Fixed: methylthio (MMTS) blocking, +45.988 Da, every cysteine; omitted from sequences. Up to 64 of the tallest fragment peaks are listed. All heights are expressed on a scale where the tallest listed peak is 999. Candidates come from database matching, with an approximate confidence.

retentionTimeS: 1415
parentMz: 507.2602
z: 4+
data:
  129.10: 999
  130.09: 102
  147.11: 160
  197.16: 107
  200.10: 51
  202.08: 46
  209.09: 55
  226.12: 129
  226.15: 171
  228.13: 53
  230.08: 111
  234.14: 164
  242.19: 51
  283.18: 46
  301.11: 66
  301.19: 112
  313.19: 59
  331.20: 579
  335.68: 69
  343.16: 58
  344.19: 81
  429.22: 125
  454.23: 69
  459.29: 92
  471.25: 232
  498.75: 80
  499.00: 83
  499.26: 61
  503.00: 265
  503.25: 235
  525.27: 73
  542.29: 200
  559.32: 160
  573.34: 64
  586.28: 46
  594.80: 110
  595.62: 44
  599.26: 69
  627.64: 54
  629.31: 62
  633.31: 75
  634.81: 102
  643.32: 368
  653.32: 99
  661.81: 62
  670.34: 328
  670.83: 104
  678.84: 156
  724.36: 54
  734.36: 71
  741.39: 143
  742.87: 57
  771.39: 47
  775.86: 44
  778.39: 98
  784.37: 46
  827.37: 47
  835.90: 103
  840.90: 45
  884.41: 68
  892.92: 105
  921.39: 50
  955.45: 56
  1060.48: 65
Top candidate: KLNDAQAPKEEDNNKPSK (very strong)
PTMs: none
Molecular formula: C84H140N26O32
Calculated mass: 2025.0127 Da
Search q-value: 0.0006
Residues whose order the peaks leave open: E10-D12
Interpreted peaks: y1-H2O at 129.10 | y1-NH3 at 130.09 | y1 at 147.11 | internal AQ at 200.10 | internal ND-CO at 202.08 | internal PK at 226.15 | internal LN at 228.13 | internal ND at 230.08 | y2 at 234.14 | b2 at 242.19 | internal NDA at 301.11 | y3-H2O at 313.19 | y3 at 331.20 | b6++ at 335.68 | internal LND at 343.16 | y6++ at 344.19 | y11+++ at 429.22 | b4-NH3 at 454.23 | y4 at 459.29 | b4 at 471.25 | precursor-NH3++++ at 503.00 | precursor-NH3++++ isotope at 503.25 | b5-NH3 at 525.27 | b5 at 542.29 | y5 at 573.34 | y10-NH3++ at 586.28 | y10++ at 594.80 | y16+++ at 595.62 | y17+++ at 633.31 | y11-NH3++ at 634.81 | y11++ at 643.32 | b6-NH3 at 653.32 | b12-NH3++ at 661.81 | y12++ at 678.84 | b7-NH3 at 724.36 | y13-NH3++ at 734.36 | b7 at 741.39 | y13++ at 742.87 | b14-NH3++ at 775.86 | y14++ at 778.39 | b14++ at 784.37 | y15++ at 835.90 | y16-NH3++ at 884.41 | y16++ at 892.92 | y9 at 1060.48

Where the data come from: Digest: trypsin. Which fragmentation method? HCD.